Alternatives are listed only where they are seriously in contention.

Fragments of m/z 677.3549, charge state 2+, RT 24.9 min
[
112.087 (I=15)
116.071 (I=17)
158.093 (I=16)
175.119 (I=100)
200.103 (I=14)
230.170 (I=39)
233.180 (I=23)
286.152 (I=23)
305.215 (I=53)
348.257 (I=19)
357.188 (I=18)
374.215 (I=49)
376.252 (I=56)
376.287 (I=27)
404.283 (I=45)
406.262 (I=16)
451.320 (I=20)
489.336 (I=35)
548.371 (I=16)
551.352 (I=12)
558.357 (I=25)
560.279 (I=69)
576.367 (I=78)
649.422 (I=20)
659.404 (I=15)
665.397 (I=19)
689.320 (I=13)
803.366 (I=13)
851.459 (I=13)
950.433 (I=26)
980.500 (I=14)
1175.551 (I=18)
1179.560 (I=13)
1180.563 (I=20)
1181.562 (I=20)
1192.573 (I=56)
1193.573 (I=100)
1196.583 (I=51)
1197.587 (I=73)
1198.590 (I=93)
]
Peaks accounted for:
112.087 imm(R-NH3)
158.093 y1-NH3
175.119 y1
286.152 y2-NH3
305.215 tag ion
357.188 y3-NH3
374.215 y3
376.287 a1
404.283 b1
551.352 b2
560.279 y5
665.397 b3
689.320 y6
803.366 y7
851.459 b5
950.433 y8
980.500 b6
Match: [+304.2071]-VFNEGEAQR 0.99
Error: -4.2 ppm | Backbone bonds with an ion: 7 of 8 | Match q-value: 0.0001 | Protein match: Ribosome-binding protein 1 (RRBP1, Q9P2E9) | Location: 661-669 | Peptide ends: one end was not made by the enzyme | Order not fixed by the main ion series: A7-Q8

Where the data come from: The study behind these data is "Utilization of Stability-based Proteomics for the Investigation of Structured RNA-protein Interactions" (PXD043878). Sample from Homo sapiens. Conditions of this sample: strain: LNCaP; material: nuclear lysate. Proteins were subjected to digestion with trypsin. MS2 spectra: HCD, acquired on Orbitrap Exploris 480.